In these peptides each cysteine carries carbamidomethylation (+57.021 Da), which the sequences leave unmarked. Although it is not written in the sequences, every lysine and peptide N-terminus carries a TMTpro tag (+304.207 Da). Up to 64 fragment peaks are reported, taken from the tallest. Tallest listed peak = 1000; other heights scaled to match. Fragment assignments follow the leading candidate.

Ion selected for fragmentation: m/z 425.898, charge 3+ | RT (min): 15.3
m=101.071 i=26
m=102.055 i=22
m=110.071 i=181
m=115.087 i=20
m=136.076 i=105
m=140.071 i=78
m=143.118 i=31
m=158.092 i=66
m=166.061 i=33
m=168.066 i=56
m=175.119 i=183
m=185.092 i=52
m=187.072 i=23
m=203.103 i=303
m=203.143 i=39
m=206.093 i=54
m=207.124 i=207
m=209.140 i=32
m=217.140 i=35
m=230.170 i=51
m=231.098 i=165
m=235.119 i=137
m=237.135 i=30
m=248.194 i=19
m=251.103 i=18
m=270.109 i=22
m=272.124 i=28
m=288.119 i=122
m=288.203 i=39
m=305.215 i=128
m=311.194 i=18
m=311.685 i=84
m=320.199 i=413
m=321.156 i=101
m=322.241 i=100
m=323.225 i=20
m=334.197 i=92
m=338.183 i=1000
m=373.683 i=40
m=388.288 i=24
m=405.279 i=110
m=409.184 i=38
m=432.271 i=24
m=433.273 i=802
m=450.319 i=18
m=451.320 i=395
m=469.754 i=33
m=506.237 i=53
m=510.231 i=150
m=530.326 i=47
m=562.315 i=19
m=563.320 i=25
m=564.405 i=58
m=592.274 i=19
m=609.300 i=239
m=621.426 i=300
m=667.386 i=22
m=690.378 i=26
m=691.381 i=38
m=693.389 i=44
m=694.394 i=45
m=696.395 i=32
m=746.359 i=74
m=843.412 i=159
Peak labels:
175.119	y1 +R
338.183	y2 +Y
510.231	y4 +GD
609.300	y5 +V
746.359	y6 +H
373.683	y6++
843.412	y7 +P
433.273	b1 +Q
530.326	b2 +P
667.386	b3 +H
334.197	b3++
469.754	b6++ +VGD
158.092	y1-NH3
321.156	y2-NH3
592.274	y5-NH3
405.279	a1
207.124	PH-CO internal
209.140	HV-CO internal
235.119	PH internal
237.135	HV internal
272.124	VGD internal
409.184	HVGD internal
506.237	PHVGD internal
101.071	immonium Q
110.071	immonium H
136.076	immonium Y
305.215	whole tag
Candidate peptides:
- QPHVGDYR [99%]
Formula: C50[13C]7H87N15[15N]2O16
Theoretical neutral mass: 1274.6692 Da
Explained intensity: 59%
Bonds covered: 6 of 7
Source protein: Proteasome activator complex subunit 1 (Psme1, P97371)
Location: 191-198
Measured neutral mass: 1274.672 Da

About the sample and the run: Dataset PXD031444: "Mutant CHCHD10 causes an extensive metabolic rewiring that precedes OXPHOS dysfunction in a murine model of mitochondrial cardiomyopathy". Sample: Mus musculus. The sample: material: heart. Digestion protease: trypsin. MS2 spectra: HCD, acquired on Orbitrap Fusion Lumos.